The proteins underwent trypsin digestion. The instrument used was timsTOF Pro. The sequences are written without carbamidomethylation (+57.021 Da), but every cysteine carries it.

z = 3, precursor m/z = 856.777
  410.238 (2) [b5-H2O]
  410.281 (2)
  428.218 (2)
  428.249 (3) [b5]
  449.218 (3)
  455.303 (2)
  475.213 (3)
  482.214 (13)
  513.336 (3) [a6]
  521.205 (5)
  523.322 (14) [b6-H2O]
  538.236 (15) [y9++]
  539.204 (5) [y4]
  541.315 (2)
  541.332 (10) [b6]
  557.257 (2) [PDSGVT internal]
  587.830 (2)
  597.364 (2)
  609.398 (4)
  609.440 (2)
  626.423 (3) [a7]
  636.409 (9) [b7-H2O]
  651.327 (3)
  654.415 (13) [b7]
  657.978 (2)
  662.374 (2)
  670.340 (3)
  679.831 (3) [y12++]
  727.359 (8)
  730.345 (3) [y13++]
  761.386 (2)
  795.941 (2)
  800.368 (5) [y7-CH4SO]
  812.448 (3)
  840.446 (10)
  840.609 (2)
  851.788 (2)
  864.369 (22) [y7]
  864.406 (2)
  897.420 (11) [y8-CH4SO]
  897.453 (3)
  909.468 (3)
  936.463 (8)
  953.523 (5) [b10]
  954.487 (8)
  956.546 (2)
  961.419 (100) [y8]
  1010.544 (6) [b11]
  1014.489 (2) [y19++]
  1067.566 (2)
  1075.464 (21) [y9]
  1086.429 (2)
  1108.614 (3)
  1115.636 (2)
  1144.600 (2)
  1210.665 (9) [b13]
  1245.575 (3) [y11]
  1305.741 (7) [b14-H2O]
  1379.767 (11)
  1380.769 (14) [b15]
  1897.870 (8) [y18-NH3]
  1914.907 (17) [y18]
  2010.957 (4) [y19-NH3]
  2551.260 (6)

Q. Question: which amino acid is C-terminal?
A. R = arginine.

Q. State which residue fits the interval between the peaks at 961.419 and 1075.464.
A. It works out to 114.045, which fits asparagine (N) (residue mass 114.043).

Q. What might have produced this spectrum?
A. ISIGGLLPDSGVTLGLNPPLDGCM[Oxidation]R (confident)

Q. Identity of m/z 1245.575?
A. mz=1245.575; ion=y11; description=the last 11 residues (GLNPPLDGCMR), charge 1+

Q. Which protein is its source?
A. Sex hormone-binding globulin beta form (SHBGb, A5JUT5, Oncorhynchus mykiss), residues 169 to 193 (other genes whose proteins hold it: 1).

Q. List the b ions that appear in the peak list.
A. b5, b6, b7, b10, b11, b13 and b15.

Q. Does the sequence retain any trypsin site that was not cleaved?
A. Zero missed sites.